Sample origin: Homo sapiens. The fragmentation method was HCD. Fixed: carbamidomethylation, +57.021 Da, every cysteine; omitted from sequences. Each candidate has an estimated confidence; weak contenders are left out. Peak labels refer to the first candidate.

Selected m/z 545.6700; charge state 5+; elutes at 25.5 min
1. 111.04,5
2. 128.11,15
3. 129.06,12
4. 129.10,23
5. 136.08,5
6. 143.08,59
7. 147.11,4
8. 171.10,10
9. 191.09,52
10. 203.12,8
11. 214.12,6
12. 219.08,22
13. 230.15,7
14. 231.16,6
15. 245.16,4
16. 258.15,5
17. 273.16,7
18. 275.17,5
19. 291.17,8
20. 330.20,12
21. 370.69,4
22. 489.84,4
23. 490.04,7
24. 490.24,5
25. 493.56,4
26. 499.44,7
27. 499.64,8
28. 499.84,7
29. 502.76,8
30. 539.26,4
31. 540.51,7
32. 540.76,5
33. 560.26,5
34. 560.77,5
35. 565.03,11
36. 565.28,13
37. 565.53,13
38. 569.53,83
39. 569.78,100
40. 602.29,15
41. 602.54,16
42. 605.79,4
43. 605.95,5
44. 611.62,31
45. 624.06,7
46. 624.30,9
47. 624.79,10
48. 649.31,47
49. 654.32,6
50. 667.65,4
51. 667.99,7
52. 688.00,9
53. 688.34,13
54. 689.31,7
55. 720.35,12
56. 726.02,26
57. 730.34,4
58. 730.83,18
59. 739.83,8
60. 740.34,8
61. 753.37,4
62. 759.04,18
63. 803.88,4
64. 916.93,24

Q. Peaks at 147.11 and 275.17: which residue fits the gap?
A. Taking the difference yields 128.06, in agreement with glutamine (Q), residue mass 128.06.

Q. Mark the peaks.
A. {"b3-H2O++": 143.08, "y15+++": 611.62, "y18+++": 726.02, "y15++": 916.93, "y1-H2O+": 129.10, "y19+++": 759.04, "y12-H2O++": 730.83, "y17+++ iso1": 688.34, "y5++": 330.20, "y10++": 624.79, "y17+++": 688.00, "y8++": 502.76, "y12++": 739.83, "y11++": 689.31, "y16+++": 654.32, "y2-NH3+": 258.15, "y2+": 275.17, "y1+": 147.11, "y13++": 803.88, "y12+++": 493.56}

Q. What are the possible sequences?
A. SKSM[+15.9949]VNTKPEKTEEDSEEVREQK (confident, 99%)

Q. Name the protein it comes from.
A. Hsp90 co-chaperone Cdc37 (CDC37, Q16543), residues 125 to 147.

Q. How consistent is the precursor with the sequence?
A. The deviation from the calculated m/z of 545.6657 is +7.9 ppm.

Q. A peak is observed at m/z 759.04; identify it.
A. The peak at m/z 759.04 is y19+++: the last 19 residues (VNTKPEKTEEDSEEVREQK), charge 3+.

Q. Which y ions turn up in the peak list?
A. y1, y2, y5, y8, y10, y11, y12, y13, y15, y16, y17, y18 and y19.